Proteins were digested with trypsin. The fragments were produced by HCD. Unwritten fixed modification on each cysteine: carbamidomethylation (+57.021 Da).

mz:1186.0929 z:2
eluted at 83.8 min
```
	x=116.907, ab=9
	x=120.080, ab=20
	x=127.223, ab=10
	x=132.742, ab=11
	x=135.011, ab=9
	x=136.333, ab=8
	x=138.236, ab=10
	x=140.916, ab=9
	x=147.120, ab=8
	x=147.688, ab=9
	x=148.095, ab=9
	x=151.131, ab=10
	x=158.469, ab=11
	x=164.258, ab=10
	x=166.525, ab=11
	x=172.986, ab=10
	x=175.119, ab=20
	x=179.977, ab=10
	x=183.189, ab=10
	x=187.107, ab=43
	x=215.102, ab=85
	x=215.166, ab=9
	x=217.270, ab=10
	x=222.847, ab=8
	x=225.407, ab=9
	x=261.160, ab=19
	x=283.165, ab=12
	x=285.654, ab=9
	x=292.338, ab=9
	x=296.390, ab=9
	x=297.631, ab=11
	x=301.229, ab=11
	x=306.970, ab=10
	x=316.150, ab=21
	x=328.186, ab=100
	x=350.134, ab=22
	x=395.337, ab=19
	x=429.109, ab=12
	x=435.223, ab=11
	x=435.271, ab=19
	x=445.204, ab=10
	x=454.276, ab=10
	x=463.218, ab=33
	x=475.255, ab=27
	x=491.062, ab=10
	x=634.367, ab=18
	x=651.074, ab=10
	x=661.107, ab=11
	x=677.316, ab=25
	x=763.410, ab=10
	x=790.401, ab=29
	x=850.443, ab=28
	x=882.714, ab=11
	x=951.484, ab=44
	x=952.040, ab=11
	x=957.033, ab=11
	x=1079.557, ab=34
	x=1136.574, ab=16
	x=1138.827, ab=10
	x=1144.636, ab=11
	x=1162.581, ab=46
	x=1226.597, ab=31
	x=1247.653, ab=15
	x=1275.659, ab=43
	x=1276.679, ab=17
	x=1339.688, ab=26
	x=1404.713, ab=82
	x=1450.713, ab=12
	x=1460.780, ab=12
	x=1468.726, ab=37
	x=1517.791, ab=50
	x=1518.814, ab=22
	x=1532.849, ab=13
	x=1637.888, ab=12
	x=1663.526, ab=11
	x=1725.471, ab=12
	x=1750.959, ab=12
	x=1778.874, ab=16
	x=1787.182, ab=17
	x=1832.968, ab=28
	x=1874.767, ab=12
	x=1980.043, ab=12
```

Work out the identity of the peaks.
y(1) +R	175.119
y(3) +FL	435.271
y(5) +QA	634.367
y(6) +E	763.410
y(7) +S	850.443
y(8) +T	951.484
y(9) +Q	1079.557
y(10) +M[+15.9949]	1226.597
y(11) +L	1339.688
y(12) +E	1468.726
b(2) +DV	215.102
b(3) +L	328.186
b(4) +F	475.255
b(6) +SD	677.316
b(7) +L	790.401
y(10)-64	1162.581
y(12)-64	1404.713
y(12)-18	1450.713
y(13)-64	1517.791
a(2)	187.107
int. SDL	316.150
int. FSD	350.134
int. LFSD	463.218
F immonium	120.080

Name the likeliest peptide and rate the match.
{"DVLFSDLIELM[+15.9949]QTSEQAFLR": "99%"}

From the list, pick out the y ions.
y1, y3, y5, y6, y7, y8, y9, y10, y11 and y12.

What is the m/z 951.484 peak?
m/z: 951.484 | Ion: y(8) | Description: the last 8 residues (TSEQAFLR), charge 1+